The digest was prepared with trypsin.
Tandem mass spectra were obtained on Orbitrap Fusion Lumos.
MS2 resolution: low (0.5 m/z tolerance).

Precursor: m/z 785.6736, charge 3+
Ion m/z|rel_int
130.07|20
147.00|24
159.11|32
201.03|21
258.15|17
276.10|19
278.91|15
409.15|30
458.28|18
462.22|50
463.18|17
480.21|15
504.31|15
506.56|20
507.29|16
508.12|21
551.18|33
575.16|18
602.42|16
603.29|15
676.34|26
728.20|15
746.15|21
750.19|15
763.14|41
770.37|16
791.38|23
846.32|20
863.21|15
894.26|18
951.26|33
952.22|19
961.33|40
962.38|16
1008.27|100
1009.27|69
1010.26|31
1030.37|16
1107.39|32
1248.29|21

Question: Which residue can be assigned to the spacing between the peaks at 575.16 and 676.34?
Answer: The spacing of 101.18 matches threonine (T), whose residue mass is 101.05.

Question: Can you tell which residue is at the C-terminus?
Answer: Lysine (K).

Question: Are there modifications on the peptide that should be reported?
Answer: Affirmative: carbamidomethylation on C4 and carbamidomethylation on C14.

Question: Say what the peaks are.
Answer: 147.00 = y1, 276.10 = y2, 462.22 = y3, 575.16 = y4, 676.34 = y5, 791.38 = y6, 951.26 = y7, 1008.27 = y8, 1107.39 = y9, 551.18 = b4, 763.14 = b6, 961.33 = b8, 1248.29 = b11, 130.07 = y1-NH3, 258.15 = y2-H2O, 1030.37 = b9-H2O, 159.11 = imm W, 463.18 = y3 13C, 952.22 = y7 13C, 962.38 = b8 13C, 1009.27 = y8 13C

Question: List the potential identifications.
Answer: WGFC(cam)PDPTSAEVGC(cam)DTIWEK
How sure: 0.99